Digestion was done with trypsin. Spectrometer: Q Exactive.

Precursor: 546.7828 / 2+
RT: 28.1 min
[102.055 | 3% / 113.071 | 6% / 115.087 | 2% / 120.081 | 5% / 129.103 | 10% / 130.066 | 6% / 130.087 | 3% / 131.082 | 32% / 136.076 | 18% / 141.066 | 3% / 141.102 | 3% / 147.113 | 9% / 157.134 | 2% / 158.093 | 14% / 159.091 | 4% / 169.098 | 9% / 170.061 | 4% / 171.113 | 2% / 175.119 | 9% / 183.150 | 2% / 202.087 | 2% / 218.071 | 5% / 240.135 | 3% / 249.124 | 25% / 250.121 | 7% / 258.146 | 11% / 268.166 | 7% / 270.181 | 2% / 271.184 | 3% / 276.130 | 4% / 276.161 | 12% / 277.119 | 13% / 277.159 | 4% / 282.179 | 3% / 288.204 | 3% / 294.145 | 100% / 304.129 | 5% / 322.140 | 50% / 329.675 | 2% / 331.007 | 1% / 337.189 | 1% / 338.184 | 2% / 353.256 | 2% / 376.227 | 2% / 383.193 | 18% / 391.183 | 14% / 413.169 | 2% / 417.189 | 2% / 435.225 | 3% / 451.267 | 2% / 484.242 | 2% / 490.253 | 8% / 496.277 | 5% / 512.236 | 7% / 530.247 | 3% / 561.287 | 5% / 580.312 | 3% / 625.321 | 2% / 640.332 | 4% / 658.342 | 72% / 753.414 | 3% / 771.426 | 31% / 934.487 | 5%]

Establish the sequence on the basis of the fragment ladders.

Precursor neutral mass is 1091.551 Da (m/z 546.7828, charge state 2+).

We read the y series from the C-terminus, starting from water plus a proton (19.018):
y1 147.113: +128.095 = K
y3 391.183: +244.070 = possibly D + E, or M(+15.99) + P
y4 490.253: +99.070 = V
y5 561.287: +71.034 = A
y6 658.342: +97.055 = P
y7 771.426: +113.084 = L/I
y8 934.487: +163.061 = Y
Interval from the last y ion to the full peptide (MH+): 158.07 = T with the terminal +57.02

b ladder from the N-terminus, baseline proton = 1.007:
b? 322.140: +321.133 = a gap, left open
b? 435.225: +113.085 = L/I

These singly charged ions give only part of the sequence: (+57.02)-TYLPAV{244.070}K. Leu and Ile weigh the same, so both are written L.

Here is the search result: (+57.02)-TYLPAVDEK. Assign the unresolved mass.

- DE: calculated 244.070, observed 244.070
Total: 1091.550 Da calculated, 1091.551 Da from the precursor.

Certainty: 85%
Peak identities: 102.055 = imm E | 129.103 = y1-H2O | 130.087 = y1-NH3 | 131.082 = a1 | 136.076 = imm Y | 141.102 = int(PA-CO) | 147.113 = y1 | 169.098 = int(PA) | 171.113 = int(AV) | 258.146 = y2-H2O | 268.166 = int(PAV) | 282.179 = int(LPA) | 294.145 = a2 | 304.129 = b2-H2O | 322.140 = b2 | 329.675 = y6++ | 383.193 = int(PAVD) | 391.183 = y3 | 435.225 = b3 | 490.253 = y4 | 512.236 = int(PAVDE) | 561.287 = y5 | 640.332 = y6-H2O | 658.342 = y6 | 753.414 = y7-H2O | 771.426 = y7 | 934.487 = y8